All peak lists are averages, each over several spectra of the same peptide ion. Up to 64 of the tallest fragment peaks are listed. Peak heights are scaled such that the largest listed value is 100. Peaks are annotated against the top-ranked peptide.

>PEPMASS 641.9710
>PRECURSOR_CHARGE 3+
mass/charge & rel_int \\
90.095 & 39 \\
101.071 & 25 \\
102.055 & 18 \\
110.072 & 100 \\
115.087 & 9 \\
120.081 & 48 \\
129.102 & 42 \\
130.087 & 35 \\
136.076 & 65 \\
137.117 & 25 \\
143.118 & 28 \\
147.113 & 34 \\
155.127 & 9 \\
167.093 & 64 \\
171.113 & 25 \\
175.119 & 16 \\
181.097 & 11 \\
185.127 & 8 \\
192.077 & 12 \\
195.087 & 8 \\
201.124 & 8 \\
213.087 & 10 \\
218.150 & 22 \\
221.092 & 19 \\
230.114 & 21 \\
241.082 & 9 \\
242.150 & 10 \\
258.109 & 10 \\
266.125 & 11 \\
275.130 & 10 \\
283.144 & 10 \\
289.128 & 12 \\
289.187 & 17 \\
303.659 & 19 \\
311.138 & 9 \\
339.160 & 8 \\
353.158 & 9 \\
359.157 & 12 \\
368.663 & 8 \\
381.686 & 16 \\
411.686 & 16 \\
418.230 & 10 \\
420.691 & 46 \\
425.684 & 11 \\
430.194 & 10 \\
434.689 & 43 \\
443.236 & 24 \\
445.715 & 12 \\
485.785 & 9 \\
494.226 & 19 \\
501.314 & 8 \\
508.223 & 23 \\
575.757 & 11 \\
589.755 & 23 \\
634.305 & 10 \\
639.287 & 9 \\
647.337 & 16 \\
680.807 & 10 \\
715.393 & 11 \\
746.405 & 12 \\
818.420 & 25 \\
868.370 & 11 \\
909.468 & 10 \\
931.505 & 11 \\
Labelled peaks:
m/z 147.113: y1
m/z 218.150: y2
m/z 289.187: y3
m/z 418.230: y4
m/z 647.337: y6
m/z 746.405: y7
m/z 909.468: y8
m/z 221.092: b2
m/z 868.370: b8
m/z 434.689: b8 2+
m/z 508.223: b9 2+
m/z 589.755: b10 2+
m/z 639.287: b11 2+
m/z 129.102: y1-H2O
m/z 130.087: y1-NH3
m/z 201.124: y2-NH3
m/z 425.684: b8-H2O 2+
m/z 680.807: b12-H2O 2+
m/z 167.093: int HG-CO
m/z 195.087: int HG
m/z 230.114: int TQ
m/z 258.109: int QE
m/z 266.125: int GAH
m/z 283.144: int FY-CO
m/z 311.138: int FY
m/z 359.157: int TQE
m/z 430.194: int TQEA
m/z 101.071: imm(Q)
m/z 102.055: imm(E)
m/z 110.072: imm(H)
m/z 120.081: imm(F)
m/z 136.076: imm(Y)
Sequences that fit:
* YGAHGTSH[Carbamidomethyl]FYVTQEAAK (45%)
* YGAH[Carbamidomethyl]GTSHFYVTQEAAK (45%)
Localization is not certain.
Source protein: Acetate kinase (ackA, P0A6A3)
Organism: Escherichia coli

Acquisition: The material is from Escherichia coli. Fragmentation method: HCD.